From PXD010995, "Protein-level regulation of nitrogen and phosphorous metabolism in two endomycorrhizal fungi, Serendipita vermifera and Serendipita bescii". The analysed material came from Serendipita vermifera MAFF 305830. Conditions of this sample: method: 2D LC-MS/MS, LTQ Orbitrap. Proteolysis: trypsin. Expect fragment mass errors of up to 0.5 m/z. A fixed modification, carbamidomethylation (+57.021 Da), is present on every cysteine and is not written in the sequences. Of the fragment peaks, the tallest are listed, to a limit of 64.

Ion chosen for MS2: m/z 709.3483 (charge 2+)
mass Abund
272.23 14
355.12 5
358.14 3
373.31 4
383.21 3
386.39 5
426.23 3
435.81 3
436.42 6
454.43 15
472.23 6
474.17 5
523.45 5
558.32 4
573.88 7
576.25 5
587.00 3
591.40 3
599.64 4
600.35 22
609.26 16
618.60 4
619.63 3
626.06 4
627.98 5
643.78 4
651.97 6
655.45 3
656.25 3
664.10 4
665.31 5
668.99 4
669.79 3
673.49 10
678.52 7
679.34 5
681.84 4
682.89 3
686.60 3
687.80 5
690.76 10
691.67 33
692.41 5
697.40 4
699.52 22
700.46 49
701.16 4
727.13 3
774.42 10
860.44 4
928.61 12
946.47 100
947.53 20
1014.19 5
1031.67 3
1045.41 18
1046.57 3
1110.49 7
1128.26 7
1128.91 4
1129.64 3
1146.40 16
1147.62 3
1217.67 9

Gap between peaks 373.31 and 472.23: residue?
Gap: 98.92 | Match: valine (V) | Residue mass: 99.07

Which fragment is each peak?
386.39  y3 +NPR
558.32  y5 +TA
673.49  y6 +D
774.42  y7 +T
946.47  y9 +DG
1045.41  y10 +V
1217.67  y12 +AT
609.26  y12^2+
373.31  b4
472.23  b5 +V
860.44  b9
655.45  y6-18
600.35  y12-18^2+
355.12  b4-18
454.43  b5-18
272.23  y2 or b3
1146.40  y11 or b12
700.46  p-18^2+
947.53  y9 M+1
1046.57  y10 M+1

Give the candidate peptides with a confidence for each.
TVATVDGTDTANPR 99%